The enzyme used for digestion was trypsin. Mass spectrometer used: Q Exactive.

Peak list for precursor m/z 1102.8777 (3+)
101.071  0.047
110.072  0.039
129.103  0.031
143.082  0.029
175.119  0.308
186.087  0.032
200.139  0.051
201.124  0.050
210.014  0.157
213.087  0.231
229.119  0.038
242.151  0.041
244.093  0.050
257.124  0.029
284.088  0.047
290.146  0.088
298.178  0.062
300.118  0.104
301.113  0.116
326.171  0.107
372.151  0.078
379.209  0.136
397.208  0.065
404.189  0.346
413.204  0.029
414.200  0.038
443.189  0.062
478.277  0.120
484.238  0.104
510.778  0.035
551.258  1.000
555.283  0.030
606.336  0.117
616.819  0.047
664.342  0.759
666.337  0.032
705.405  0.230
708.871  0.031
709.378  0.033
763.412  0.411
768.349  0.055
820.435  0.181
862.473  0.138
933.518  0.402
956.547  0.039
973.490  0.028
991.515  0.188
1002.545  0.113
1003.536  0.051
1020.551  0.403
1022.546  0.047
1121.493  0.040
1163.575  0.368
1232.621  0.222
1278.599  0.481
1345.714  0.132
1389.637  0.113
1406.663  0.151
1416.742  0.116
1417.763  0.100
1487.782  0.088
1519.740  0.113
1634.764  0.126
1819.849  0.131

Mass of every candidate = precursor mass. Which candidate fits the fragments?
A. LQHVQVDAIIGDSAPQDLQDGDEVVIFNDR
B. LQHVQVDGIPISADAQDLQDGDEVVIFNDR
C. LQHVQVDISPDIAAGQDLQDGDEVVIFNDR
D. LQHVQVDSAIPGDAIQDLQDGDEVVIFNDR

C fits best. Matched b and y fragment ions: 19 for A, 19 for B, 28 for C and 19 for D.

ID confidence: 99%
Identified fragments: {"101.071": "Q immonium", "110.072": "H immonium", "143.082": "int AA", "175.119": "y1", "186.087": "int GQ", "201.124": "int IS", "213.087": "int PD", "229.119": "int DI", "242.151": "b2", "244.093": "int QD", "257.124": "int AGQ", "290.146": "y2", "298.178": "int ISP", "300.118": "int SPD", "301.113": "int GQD", "326.171": "int PDI", "372.151": "int AGQD", "379.209": "b3", "397.208": "int PDIA", "404.189": "y3", "413.204": "int DISP", "414.200": "int GQDL", "478.277": "b4", "510.778": "b9++", "551.258": "y4", "606.336": "b5", "616.819": "b11++", "664.342": "y5", "705.405": "b6", "763.412": "y6", "820.435": "b7", "862.473": "y7", "933.518": "b8", "991.515": "y8", "1002.545": "b9-H2O", "1020.551": "b9", "1163.575": "y10", "1232.621": "b11", "1278.599": "y11", "1345.714": "b12", "1389.637": "y12-NH3", "1406.663": "y12", "1416.742": "b13", "1487.782": "b14", "1519.740": "y13", "1634.764": "y14", "1819.849": "y16"}